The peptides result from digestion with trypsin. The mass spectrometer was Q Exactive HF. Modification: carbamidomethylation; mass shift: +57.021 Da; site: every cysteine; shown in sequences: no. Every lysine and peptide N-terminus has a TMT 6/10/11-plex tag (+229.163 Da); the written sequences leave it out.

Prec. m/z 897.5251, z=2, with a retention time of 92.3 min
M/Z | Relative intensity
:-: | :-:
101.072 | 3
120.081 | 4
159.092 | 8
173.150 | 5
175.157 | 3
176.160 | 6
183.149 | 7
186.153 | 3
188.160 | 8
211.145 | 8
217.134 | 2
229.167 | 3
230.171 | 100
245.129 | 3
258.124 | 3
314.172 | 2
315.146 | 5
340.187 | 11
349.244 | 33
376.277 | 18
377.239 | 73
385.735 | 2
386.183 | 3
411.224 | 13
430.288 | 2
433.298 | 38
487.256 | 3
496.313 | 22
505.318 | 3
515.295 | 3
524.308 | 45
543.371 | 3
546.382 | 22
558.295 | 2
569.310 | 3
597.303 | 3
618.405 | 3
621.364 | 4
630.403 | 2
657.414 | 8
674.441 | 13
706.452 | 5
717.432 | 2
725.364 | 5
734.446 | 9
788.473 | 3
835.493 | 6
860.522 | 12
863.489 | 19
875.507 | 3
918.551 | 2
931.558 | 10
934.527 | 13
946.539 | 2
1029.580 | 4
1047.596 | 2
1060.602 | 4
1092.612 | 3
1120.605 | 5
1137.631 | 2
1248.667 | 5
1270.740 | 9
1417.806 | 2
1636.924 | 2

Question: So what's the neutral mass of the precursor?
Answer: 1793.036 Da = 2 × (m/z − 1.00728).

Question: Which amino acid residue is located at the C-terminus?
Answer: K (lysine).

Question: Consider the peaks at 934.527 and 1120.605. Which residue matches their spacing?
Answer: Delta = 186.078; match: tryptophan (W) (residue mass 186.079).

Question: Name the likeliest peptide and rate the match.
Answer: FFPLEAWQIGK
Assignment confidence: 99%

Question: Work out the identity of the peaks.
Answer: 230.171 intact tag, 377.239 b1, 524.308 b2, 433.298 y2, 349.244 a1, 546.382 y3, 496.313 a2, 863.489 b5, 376.277 y1, 674.441 y4, 411.224 internal PLEA, 934.527 b6, 860.522 y5, 340.187 internal PLE, 931.558 y6, 1270.740 y9, 734.446 b4, 159.092 imm W, 211.145 internal PL, 657.414 y4-NH3, 183.149 internal PL-CO, 835.493 a5, 706.452 a4, 1120.605 b7, 315.146 internal WQ, 1248.667 b8, 725.364 internal PLEAWQ, 1060.602 y7, 120.081 imm F, 621.364 b3, 1092.612 a7, 597.303 internal PLEAW, 487.256 internal FPLE, 101.072 imm Q, 386.183 internal AWQ, 258.124 internal AW, 245.129 internal FP, 217.134 internal FP-CO, 314.172 internal LEA, 1417.806 y10
Probably co-isolated: SLLSSASATVATVGQGISNVIEK (3+), giving 430.288 b2, 505.318 y2, 543.371 b3, 618.405 y3, 630.403 b4, 717.432 b5, 788.473 b6, 875.507 b7, 918.551 y6, 946.539 b8, 1047.596 b9